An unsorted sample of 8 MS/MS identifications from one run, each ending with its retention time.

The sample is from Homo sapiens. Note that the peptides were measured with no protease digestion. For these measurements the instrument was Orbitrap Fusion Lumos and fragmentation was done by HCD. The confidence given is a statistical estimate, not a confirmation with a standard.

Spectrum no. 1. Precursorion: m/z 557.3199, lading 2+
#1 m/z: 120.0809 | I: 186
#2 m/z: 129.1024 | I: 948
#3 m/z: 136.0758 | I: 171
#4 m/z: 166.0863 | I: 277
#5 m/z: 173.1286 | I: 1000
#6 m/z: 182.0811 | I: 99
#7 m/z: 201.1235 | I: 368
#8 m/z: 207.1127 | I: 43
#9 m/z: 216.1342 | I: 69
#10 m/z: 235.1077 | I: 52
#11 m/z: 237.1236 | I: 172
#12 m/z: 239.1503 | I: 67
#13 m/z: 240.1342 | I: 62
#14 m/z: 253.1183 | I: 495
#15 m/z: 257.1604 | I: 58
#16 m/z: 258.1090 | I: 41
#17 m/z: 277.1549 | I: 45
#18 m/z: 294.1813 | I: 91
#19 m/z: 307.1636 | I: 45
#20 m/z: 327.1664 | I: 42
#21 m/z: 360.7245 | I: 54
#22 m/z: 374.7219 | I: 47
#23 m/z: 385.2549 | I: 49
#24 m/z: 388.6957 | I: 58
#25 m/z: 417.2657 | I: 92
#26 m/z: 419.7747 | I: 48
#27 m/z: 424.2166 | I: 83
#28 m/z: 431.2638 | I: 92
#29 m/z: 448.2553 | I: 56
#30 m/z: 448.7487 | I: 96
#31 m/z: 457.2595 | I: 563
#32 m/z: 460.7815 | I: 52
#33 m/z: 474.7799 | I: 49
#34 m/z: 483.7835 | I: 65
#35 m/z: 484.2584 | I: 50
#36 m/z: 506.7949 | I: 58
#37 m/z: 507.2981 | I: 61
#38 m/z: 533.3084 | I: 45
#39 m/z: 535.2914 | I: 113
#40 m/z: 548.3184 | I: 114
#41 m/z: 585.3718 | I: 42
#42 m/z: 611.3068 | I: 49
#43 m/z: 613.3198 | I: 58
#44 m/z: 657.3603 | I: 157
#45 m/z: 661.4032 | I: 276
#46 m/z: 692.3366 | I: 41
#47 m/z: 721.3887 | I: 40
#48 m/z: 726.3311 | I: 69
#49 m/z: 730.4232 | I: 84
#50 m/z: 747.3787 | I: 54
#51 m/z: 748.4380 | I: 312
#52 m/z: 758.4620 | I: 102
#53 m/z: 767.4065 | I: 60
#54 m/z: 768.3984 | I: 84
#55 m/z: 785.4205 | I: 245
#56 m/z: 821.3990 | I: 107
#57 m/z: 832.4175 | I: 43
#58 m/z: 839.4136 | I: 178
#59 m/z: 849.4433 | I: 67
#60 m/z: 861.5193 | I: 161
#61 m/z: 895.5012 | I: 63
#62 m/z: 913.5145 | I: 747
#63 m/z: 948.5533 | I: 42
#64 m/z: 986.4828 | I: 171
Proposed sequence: TVKQKYLSF 99%
Matched peaks: {"F immonium": 120.0809, "Y immonium": 136.0758, "y1": 166.0863, "a2": 173.1286, "b2": 201.1235, "y2-H2O": 235.1077, "y2": 253.1183, "KQ internal": 257.1604, "YL internal": 277.1549, "b6++": 374.7219, "KQK internal": 385.2549, "b7++": 431.2638, "y7-H2O++": 448.2553, "y7-NH3++": 448.7487, "y7++": 457.2595, "b8++": 474.7799, "y8++": 506.7949, "y8++ isotope": 507.2981, "QKYL internal": 533.3084, "parent-H2O++": 548.3184, "b5": 585.3718, "y5": 657.3603, "b6-H2O": 730.4232, "b6": 748.4380, "y6-H2O": 767.4065, "y6-NH3": 768.3984, "y6": 785.4205, "b7": 861.5193, "y7-H2O": 895.5012, "y7": 913.5145, "b8": 948.5533}
Elution time: 50.1 minutes

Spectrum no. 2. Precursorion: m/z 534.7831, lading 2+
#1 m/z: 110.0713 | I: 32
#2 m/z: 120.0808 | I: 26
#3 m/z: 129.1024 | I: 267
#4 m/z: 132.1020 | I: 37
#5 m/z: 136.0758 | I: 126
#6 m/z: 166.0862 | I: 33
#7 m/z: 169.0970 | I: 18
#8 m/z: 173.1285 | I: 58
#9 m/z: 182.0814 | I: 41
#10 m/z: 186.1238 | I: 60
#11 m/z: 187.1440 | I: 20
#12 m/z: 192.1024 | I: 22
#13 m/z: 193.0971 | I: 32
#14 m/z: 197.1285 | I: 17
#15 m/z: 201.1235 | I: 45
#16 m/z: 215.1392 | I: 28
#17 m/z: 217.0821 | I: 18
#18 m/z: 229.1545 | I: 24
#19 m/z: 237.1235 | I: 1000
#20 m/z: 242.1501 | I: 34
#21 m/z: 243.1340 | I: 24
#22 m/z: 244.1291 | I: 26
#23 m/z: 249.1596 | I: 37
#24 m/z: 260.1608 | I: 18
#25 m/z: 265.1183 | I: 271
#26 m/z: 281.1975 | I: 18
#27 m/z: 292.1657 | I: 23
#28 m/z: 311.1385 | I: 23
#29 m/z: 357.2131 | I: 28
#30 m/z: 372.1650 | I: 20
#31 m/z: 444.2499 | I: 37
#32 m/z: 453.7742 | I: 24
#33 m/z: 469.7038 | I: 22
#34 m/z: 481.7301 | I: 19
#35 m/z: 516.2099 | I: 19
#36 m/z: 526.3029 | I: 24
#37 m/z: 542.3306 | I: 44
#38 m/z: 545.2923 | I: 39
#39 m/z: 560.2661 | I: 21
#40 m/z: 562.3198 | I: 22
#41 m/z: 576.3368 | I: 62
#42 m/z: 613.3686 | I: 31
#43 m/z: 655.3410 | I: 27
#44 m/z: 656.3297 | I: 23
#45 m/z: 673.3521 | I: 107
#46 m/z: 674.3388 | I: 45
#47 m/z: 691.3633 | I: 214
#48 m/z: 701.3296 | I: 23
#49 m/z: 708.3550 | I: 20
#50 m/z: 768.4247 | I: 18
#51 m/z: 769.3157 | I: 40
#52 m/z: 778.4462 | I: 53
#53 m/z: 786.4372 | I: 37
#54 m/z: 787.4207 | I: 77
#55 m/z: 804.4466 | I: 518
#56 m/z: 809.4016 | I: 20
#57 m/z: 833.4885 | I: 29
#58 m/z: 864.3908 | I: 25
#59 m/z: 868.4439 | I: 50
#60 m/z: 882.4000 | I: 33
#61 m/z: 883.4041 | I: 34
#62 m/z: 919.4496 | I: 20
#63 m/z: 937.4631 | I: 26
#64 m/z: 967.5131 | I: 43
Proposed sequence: TYIDKSTQL 99%
Matched peaks: {"y1": 132.1020, "Y immonium": 136.0758, "a2": 237.1235, "y2-H2O": 242.1501, "y2-NH3": 243.1340, "DK internal": 244.1291, "y2": 260.1608, "b2": 265.1183, "IDK internal": 357.2131, "y5": 576.3368, "y6-H2O": 673.3521, "y6-NH3": 674.3388, "y6": 691.3633, "b6": 708.3550, "y7-H2O": 786.4372, "y7-NH3": 787.4207, "y7": 804.4466, "b7": 809.4016, "b8-H2O": 919.4496, "b8": 937.4631, "y8": 967.5131}
Elution time: 44.8 minutes

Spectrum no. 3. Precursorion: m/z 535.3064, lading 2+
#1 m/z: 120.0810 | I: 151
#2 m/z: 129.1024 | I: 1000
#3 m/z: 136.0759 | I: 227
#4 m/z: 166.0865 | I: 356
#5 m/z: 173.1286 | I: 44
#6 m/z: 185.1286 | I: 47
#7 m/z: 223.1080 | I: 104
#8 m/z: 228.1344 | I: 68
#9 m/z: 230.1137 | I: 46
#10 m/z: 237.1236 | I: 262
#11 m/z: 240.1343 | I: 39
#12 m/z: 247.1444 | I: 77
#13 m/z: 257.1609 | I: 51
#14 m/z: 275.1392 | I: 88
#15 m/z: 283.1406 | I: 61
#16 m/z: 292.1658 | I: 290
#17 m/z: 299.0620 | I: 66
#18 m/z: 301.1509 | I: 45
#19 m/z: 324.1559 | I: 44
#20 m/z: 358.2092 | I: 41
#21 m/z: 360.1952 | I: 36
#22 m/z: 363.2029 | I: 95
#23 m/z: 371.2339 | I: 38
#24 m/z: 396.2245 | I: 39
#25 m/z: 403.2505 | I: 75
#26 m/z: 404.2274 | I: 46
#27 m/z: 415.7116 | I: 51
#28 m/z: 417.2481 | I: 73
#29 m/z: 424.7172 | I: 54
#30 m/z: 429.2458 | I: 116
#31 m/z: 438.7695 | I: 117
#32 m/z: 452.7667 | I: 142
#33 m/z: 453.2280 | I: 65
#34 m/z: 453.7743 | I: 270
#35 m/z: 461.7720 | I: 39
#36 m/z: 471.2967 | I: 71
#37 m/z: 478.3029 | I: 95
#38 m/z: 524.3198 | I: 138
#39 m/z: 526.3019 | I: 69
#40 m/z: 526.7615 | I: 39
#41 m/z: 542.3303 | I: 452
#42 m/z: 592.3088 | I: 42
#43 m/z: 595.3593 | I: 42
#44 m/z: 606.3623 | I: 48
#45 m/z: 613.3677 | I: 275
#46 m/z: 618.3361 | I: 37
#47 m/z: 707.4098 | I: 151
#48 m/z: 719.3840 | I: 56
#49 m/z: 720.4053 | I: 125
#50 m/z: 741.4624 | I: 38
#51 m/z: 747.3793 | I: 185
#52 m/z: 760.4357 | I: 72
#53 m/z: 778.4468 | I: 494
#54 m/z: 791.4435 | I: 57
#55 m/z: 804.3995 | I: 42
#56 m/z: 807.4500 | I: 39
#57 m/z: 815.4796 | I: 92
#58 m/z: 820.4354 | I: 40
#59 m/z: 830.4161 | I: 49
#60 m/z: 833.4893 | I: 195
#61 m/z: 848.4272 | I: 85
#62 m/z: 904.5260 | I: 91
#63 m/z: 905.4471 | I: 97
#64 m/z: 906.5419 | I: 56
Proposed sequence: YKATQKIAF 99%
Matched peaks: {"F immonium": 120.0810, "Y immonium": 136.0759, "y1": 166.0865, "IA internal": 185.1286, "TQ internal": 230.1137, "y2": 237.1236, "QK internal": 257.1609, "b2-NH3": 275.1392, "ATQ-H2O internal": 283.1406, "b2": 292.1658, "ATQ internal": 301.1509, "TQK internal": 358.2092, "b3": 363.2029, "b7++": 417.2481, "KATQ internal": 429.2458, "b8++": 452.7667, "y8++": 453.7743, "TQKI internal": 471.2967, "y4": 478.3029, "parent-H2O++": 526.3019, "b5": 592.3088, "y5": 606.3623, "y6": 707.4098, "b6": 720.4053, "y7-H2O": 760.4357, "y7": 778.4468, "b7-H2O": 815.4796, "b7": 833.4893, "b8": 904.5260, "y8": 906.5419}
Elution time: 44.3 minutes

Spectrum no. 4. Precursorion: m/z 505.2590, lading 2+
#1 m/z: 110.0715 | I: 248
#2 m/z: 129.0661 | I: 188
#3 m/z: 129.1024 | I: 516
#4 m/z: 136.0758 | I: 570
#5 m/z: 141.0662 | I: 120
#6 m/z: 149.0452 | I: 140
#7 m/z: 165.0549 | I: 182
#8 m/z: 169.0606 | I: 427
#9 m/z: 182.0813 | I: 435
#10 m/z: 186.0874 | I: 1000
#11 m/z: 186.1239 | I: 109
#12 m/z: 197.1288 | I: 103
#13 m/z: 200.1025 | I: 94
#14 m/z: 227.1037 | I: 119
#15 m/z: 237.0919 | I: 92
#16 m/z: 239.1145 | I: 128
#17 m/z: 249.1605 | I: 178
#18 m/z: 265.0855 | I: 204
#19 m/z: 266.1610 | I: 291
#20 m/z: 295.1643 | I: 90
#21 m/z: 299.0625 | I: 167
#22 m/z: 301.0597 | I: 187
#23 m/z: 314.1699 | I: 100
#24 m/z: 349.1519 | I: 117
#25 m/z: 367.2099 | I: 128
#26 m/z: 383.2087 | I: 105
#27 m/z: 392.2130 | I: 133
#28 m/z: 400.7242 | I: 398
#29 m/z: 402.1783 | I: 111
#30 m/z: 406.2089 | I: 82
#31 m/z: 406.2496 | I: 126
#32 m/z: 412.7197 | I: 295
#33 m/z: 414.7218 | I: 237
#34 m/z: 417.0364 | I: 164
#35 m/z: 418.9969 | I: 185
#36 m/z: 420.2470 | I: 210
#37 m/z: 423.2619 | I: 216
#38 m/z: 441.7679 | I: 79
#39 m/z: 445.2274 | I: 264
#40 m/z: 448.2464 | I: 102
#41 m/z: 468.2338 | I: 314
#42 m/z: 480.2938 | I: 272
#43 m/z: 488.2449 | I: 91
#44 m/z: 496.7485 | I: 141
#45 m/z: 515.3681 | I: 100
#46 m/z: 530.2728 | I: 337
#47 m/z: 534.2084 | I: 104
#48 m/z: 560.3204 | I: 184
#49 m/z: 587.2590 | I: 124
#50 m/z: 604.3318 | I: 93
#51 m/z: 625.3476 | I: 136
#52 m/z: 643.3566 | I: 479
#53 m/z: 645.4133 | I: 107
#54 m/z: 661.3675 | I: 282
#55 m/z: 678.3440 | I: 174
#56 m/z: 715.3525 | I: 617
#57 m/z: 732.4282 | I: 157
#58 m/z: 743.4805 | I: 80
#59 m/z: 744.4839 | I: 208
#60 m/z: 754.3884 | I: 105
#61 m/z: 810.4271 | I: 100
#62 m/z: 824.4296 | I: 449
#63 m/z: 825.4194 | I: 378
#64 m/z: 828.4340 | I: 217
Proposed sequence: GQYTHKIY 99%
Matched peaks: {"H immonium": 110.0715, "Y immonium": 136.0758, "b2-NH3": 169.0606, "y1": 182.0813, "b2": 186.0874, "TH internal": 239.1145, "HK internal": 266.1610, "y2": 295.1643, "b3": 349.1519, "THK internal": 367.2099, "YTH internal": 402.1783, "b7-NH3++": 406.2089, "y6++": 412.7197, "b7++": 414.7218, "y3": 423.2619, "y7-NH3++": 468.2338, "THKI internal": 480.2938, "parent-NH3++": 496.7485, "YTHK internal": 530.2728, "y4": 560.3204, "b5": 587.2590, "y5-H2O": 643.3566, "y5": 661.3675, "b6": 715.3525, "b7-H2O": 810.4271, "y6": 824.4296, "b7": 828.4340}
Elution time: 31.1 minutes

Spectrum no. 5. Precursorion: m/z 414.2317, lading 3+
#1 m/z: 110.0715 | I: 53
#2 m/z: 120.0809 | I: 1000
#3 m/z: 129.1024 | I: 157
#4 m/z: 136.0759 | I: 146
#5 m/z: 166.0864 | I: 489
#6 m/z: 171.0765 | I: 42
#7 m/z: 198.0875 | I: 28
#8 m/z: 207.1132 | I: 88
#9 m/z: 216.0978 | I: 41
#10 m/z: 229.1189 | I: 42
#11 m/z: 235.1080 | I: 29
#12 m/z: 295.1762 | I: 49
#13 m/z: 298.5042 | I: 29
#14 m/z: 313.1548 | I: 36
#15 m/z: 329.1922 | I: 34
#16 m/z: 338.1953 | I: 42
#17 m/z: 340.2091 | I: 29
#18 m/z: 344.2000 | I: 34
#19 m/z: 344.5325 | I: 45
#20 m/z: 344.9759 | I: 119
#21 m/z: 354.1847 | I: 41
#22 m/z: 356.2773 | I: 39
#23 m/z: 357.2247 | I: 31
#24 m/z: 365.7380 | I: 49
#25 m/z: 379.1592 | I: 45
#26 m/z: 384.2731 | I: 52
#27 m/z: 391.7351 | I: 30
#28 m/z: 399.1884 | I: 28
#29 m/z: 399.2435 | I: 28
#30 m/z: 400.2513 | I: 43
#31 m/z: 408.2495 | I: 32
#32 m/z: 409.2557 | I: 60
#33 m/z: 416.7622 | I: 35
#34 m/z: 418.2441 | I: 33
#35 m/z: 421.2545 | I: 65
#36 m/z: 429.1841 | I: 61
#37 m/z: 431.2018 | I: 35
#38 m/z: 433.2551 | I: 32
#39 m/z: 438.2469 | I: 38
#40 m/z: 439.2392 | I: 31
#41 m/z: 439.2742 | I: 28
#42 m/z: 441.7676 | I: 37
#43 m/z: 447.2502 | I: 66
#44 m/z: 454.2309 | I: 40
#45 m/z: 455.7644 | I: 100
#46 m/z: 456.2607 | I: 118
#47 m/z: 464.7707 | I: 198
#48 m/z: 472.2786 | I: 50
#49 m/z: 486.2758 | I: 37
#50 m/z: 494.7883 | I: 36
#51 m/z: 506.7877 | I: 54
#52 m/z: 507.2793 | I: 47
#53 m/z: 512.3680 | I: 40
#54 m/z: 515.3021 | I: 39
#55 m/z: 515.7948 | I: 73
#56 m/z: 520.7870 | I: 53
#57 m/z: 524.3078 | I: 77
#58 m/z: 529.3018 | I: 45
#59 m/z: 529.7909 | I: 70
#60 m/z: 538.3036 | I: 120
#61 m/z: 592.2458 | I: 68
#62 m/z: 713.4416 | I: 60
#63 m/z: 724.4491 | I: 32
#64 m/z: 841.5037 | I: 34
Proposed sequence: RKVKNSQSFF 99%
Matched peaks: {"F immonium": 120.0809, "y1": 166.0864, "SQ-H2O internal": 198.0875, "SF-CO internal": 207.1132, "SQ internal": 216.0978, "SF internal": 235.1080, "y2": 313.1548, "a3": 356.2773, "b6++": 357.2247, "b3": 384.2731, "b7++": 421.2545, "b8-H2O++": 455.7644, "b8-NH3++": 456.2607, "b8++": 464.7707, "b4": 512.3680, "b9-H2O++": 529.3018, "b9-NH3++": 529.7909, "b9++": 538.3036, "b6": 713.4416, "b7": 841.5037}
Elution time: 36.4 minutes

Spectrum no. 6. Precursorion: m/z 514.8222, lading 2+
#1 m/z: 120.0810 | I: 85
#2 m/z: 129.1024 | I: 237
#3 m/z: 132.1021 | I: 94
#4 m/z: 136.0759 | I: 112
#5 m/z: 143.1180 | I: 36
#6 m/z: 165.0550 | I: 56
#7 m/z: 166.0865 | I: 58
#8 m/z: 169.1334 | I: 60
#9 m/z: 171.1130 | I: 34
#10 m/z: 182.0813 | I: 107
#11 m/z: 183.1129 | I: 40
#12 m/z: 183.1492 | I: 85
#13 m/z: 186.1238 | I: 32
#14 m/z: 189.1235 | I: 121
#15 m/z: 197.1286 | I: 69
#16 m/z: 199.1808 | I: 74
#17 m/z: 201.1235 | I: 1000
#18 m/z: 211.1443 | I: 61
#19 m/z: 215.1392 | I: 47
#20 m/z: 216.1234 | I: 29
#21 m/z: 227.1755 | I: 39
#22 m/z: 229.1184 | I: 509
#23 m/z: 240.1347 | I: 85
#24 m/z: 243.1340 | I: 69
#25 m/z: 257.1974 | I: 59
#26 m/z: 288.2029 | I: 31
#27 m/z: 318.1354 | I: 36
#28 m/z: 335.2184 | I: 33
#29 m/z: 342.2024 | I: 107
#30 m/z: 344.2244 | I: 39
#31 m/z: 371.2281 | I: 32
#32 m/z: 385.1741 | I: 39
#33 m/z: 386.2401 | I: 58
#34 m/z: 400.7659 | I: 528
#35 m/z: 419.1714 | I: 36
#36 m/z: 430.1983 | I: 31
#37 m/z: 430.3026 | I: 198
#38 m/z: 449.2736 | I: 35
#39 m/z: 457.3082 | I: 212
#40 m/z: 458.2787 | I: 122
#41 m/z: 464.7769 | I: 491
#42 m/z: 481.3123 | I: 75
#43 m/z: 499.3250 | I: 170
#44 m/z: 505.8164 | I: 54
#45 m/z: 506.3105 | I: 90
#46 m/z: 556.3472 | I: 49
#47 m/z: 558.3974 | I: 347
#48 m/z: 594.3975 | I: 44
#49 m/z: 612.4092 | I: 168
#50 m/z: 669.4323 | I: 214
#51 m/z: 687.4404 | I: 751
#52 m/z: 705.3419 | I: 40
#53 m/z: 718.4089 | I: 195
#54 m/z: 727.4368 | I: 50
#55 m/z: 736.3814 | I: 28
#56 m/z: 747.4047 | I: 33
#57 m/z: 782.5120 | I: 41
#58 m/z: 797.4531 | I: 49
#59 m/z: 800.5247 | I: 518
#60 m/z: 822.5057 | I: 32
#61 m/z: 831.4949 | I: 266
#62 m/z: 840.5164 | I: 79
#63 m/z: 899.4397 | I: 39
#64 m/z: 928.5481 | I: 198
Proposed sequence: DLIEKKLGL 99%
Matched peaks: {"y1": 132.1021, "y2-H2O": 171.1130, "y2": 189.1235, "LI-CO internal": 199.1808, "a2": 201.1235, "IE-CO internal": 215.1392, "LI internal": 227.1755, "b2": 229.1184, "IE internal": 243.1340, "KK internal": 257.1974, "y6-H2O++": 335.2184, "b3": 342.2024, "y6++": 344.2244, "IEK internal": 371.2281, "EKK internal": 386.2401, "y7++": 400.7659, "y4": 430.3026, "b8++": 449.2736, "y8++": 457.3082, "IEKK internal": 499.3250, "parent-H2O++": 505.8164, "parent-NH3++": 506.3105, "y5": 558.3974, "y6-H2O": 669.4323, "y6": 687.4404, "b6": 727.4368, "y7-H2O": 782.5120, "y7": 800.5247, "b7-H2O": 822.5057, "b7": 840.5164}
Elution time: 60.8 minutes

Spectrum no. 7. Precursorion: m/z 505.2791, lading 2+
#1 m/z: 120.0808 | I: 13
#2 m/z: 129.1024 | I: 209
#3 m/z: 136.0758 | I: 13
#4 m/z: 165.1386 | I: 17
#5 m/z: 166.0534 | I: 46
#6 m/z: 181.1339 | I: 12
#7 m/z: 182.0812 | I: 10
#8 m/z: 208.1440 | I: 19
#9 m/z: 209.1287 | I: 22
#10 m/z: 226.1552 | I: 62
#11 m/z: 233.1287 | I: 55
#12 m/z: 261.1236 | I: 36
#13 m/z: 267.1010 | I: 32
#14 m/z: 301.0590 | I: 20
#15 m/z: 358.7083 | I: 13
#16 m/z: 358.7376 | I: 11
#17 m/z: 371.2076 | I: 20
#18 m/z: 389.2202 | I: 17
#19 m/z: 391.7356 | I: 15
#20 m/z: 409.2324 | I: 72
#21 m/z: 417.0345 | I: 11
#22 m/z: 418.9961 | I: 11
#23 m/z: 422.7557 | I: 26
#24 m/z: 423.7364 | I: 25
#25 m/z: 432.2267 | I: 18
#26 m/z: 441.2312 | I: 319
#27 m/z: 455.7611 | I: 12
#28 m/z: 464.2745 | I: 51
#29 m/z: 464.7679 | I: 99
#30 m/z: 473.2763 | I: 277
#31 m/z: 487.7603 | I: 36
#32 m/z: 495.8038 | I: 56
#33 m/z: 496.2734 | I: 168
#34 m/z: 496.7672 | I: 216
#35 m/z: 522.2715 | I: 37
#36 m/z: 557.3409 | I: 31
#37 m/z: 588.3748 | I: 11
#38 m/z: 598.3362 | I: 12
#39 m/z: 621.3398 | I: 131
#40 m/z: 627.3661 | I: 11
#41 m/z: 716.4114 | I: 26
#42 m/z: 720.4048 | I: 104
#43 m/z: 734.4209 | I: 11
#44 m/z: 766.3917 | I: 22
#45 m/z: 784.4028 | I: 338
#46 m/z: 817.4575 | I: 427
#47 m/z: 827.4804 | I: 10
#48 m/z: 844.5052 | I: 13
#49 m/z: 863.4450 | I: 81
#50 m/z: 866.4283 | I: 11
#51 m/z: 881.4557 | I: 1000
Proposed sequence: KPYVRVTM[Oxidation] 99%
Matched peaks: {"Y immonium": 136.0758, "y1": 166.0534, "b2-H2O": 208.1440, "b2-NH3": 209.1287, "b2": 226.1552, "PY-CO internal": 233.1287, "PY internal": 261.1236, "y2": 267.1010, "b3-H2O": 371.2076, "b3": 389.2202, "y7-CH4SO++": 409.2324, "b7++": 422.7557, "y7-H2O++": 432.2267, "y7++": 441.2312, "parent-CH4SO++": 473.2763, "parent-H2O++": 496.2734, "parent-NH3++": 496.7672, "y4": 522.2715, "y5-CH4SO": 557.3409, "y5": 621.3398, "b5-NH3": 627.3661, "PYVRVT internal": 716.4114, "y6-CH4SO": 720.4048, "y6-H2O": 766.3917, "y6": 784.4028, "y7-CH4SO": 817.4575, "b7-NH3": 827.4804, "b7": 844.5052, "y7-H2O": 863.4450, "y7": 881.4557}
Elution time: 28.7 minutes

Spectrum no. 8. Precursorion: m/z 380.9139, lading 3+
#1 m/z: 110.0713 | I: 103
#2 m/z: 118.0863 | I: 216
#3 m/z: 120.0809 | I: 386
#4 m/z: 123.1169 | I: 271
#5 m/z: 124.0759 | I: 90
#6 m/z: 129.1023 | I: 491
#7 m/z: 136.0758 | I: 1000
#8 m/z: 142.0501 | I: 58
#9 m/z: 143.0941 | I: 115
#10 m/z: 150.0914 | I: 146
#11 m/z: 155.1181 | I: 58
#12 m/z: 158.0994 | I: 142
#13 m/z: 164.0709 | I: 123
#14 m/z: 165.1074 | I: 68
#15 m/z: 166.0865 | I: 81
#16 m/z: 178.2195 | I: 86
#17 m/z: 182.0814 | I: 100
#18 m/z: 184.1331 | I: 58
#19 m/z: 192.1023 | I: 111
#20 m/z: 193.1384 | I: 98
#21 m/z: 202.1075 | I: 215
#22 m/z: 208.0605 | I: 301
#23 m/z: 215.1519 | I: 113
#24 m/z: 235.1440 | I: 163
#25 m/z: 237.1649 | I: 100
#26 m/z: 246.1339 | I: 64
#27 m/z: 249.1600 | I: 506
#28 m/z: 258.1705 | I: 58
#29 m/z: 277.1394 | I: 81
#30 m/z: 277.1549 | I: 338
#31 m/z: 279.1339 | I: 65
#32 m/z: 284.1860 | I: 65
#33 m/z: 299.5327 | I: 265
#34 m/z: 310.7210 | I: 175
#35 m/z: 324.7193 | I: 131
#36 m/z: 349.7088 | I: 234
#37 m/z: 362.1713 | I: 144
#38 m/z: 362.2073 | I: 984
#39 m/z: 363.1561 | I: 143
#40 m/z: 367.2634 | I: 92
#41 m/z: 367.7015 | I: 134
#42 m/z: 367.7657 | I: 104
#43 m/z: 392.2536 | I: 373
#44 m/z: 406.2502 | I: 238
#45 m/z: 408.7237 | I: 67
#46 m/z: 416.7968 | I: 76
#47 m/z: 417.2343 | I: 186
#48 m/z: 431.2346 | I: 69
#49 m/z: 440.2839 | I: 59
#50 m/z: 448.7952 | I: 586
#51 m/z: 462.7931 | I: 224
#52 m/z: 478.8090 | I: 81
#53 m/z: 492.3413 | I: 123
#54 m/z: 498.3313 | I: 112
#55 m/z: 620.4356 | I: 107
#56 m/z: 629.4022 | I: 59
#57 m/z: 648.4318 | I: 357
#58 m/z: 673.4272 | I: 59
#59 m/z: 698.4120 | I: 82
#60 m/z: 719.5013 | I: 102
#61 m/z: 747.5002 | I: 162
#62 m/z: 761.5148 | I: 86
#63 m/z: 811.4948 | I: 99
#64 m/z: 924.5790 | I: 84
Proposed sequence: YLKHRLIVV 95%
Matched peaks: {"H immonium": 110.0713, "y1": 118.0863, "Y immonium": 136.0758, "a2": 249.1600, "b2": 277.1549, "b5++": 349.7088, "b6++": 406.2502, "b7++": 462.7931, "b5": 698.4120, "b6": 811.4948, "b7": 924.5790}
Elution time: 45.8 minutes